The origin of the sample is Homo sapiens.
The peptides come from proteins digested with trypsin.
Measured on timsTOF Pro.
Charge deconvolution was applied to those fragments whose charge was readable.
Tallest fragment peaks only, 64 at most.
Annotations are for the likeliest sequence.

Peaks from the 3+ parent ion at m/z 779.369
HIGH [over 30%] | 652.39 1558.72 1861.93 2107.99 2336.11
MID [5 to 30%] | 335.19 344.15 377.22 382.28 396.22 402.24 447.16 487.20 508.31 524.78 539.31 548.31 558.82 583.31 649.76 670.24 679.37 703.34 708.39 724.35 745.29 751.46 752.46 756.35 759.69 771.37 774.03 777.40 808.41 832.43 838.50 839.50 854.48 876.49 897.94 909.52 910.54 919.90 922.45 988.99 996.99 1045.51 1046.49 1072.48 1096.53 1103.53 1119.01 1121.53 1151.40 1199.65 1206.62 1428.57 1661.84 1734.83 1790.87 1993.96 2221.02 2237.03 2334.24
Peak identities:
- y3 +NLR, 402.24
- y4 +H, 539.31
- y5 +L, 652.39
- y6 +V, 751.46
- y7 +S, 838.50
- y8 +A, 909.52
- y12++, 724.35
- y14 +LT, 1661.84
- y15 +E, 1790.87
- y16 +A, 1861.93
- y17++ +M, 996.99
- y18 +D, 2107.99
- y18+++, 703.34
- y19 +E, 2237.03
- y19++, 1119.01
- b3 +VED, 344.15
- y16-H2O++, 922.45
- y18-H2O++, 1045.51
- b19-H2O++, 1072.48
- precursor, 2336.11
- int. EDMA, 447.16
Putative peptide: VEDMAELTC[Carbamidomethyl]LNEASVLHNLR with a sodium ion in place of a proton (+21.982 Da) (unlocalised) (confidence 0.90)
Source protein: Myosin-11 (MYH11, P35749) | Protein positions: 87-106 | Species: Homo sapiens | Neutral mass: 2335.085 Da